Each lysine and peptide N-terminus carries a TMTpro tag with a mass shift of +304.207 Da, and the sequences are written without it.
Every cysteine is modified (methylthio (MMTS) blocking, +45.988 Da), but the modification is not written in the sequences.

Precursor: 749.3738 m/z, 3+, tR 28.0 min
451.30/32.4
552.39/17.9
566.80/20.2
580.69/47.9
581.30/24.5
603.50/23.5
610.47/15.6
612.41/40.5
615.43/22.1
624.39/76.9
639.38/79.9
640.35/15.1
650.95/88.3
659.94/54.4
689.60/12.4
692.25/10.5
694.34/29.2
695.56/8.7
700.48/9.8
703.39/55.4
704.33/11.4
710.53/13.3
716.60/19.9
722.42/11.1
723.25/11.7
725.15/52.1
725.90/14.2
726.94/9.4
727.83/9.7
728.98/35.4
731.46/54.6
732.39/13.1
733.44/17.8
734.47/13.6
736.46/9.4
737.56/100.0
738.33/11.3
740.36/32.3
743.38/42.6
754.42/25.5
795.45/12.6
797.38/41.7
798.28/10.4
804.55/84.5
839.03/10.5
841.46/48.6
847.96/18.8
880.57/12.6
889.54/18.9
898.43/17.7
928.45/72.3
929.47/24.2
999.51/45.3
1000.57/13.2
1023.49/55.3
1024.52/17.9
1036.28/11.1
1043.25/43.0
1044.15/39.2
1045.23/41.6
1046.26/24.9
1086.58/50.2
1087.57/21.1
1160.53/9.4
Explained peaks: 804.55 [b14²⁺] | 639.38 [y3] | 624.39 [b10²⁺] | 928.45 [y6] | 703.39 [b12²⁺] | 1023.49 [b8] | 659.94 [b11²⁺] | 725.15 [y11²⁺] | 1086.58 [y8] | 841.46 [y5] | 580.69 [b9²⁺] | 999.51 [y7] | 743.38 [precursor-H2O³⁺] | 797.38 [b6] | 612.41 [y9²⁺] | 451.30 [y1] | 694.34 [b12-H2O²⁺] | 754.42 [y4] | 929.47 [y6 iso1] | 615.43 [b10-H2O²⁺] | 1087.57 [y8 iso1] | 889.54 [b16-H2O²⁺] | 847.96 [b15²⁺] | 1024.52 [b8 iso1] | 552.39 [y2] | 898.43 [b16²⁺] | 640.35 [y3 iso1] | 1000.57 [y7 iso1] | 795.45 [b14-H2O²⁺] | 839.03 [b15-H2O²⁺] | 798.28 [b6 iso1] | 1160.53 [b9]
Best hit: GSSSSSPEHSASSDSTK
How sure: near certain
Molecular formula: C78[13C]14H150N22[15N]4O38
Monoisotopic mass: 2245.0955 Da
Precursor mass error: +1.8 ppm
Order taken from the database: G1-S6, P7-E8

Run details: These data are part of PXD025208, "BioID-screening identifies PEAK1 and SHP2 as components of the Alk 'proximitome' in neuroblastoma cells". Sample source (organism): Homo sapiens. Recorded for this sample: strain: neuroblastoma cell line expressing inducible ALK-BirA*; material: cells; extract: streptavidin pull-down of biotinylated proteins. Digested with trypsin. The instrument in this experiment was Orbitrap Fusion Lumos; ions were fragmented by CID. The fragment scans are low resolution (about ±0.5 m/z).